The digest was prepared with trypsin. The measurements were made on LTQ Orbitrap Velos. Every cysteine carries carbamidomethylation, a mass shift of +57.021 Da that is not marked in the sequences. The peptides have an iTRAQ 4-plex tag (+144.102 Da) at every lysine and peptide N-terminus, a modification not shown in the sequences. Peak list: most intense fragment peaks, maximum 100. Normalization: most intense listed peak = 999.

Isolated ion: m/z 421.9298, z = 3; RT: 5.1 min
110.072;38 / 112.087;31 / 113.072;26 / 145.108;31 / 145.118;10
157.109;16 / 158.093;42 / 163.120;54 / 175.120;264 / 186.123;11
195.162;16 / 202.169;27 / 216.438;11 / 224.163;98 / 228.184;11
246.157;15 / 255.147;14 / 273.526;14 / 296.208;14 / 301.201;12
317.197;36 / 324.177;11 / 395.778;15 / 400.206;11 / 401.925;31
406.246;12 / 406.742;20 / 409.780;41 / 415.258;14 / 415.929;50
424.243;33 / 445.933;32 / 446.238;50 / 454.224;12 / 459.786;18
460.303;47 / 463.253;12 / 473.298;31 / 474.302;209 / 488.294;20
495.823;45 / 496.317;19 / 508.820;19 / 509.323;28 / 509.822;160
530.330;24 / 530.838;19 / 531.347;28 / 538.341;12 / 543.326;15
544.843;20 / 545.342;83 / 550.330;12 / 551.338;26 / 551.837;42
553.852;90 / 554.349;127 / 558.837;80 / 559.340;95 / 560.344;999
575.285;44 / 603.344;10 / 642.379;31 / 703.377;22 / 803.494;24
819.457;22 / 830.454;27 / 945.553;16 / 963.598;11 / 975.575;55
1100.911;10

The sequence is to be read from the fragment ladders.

From precursor m/z 421.9298 and charge 3+, the neutral mass comes to 1262.768 Da.

y-ion ladder, read starting at the C-terminus, from H2O plus a proton (19.018):
y1 175.120: +156.102 = R
y2 246.157: +71.037 = A
y3 317.197: +71.040 = A
y4 446.238: +129.041 = E
y5 575.285: +129.047 = E
Beyond the last y ion, up to the whole peptide (MH+): 688.49 = maybe K(+144.10) + K(+144.10), after taking off the terminal +144.10

Result: [688.49 Da]EEAAR, incomplete where a mass is shown.

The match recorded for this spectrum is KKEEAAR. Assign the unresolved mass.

688.49 = [iTRAQ4plex]-K[iTRAQ4plex]K[iTRAQ4plex] (calculated 688.496)
The whole peptide comes to 1262.767 Da, against 1262.768 measured.

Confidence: 0.99
What each peak is:
| m/z | ion |
|---|---|
| 175.120 | y1 |
| 474.302 | b4^2+ |
| 509.822 | b5^2+ |
| 545.342 | b6^2+ |
| 415.929 | precursor-H2O^3+ |
| 446.238 | y4 |
| 575.285 | y5 |
| 158.093 | y1-NH3 |
| 409.780 | b3^2+ |
| 317.197 | y3 |
| 424.243 | y6^2+ |
| 112.087 | imm. R-NH3 |
| 830.454 | y6-NH3 |
| 157.109 | y1-H2O |
| 246.157 | y2 |